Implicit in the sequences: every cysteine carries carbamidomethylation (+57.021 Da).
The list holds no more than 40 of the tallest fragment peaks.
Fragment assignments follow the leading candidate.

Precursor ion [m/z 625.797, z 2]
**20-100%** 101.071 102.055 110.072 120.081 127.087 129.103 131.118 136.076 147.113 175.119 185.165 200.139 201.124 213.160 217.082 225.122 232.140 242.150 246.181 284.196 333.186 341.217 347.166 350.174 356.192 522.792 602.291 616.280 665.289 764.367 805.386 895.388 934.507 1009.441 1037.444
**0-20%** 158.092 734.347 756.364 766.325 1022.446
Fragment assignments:
y1 +K 147.113
y2 +V 246.181
y6 665.289
y7 +V 764.367
y8 +M 895.388
y9 +N 1009.441
b2 +IQ 242.150
b3 +N 356.192
y1-H2O 129.103
b2-NH3 225.122
imm Q 101.071
Top candidate: IQNMVGSCDVK
Probability: 99%
Chemical formula: C50H87N15O18S2; Calculated mass: 1249.5795 Da; Share of listed intensity explained: 35%; Backbone bonds with an ion: 6 of 10; Residues the ladder does not order: I1-Q2, G6-D9

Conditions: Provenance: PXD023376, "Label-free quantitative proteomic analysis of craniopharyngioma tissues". Species: Homo sapiens. Sample details: material: tumor tissue; clinical group: adamantinomatous craniopharyngioma. The sample was digested using trypsin. Precursors were fragmented using HCD; instrument: Q Exactive Plus.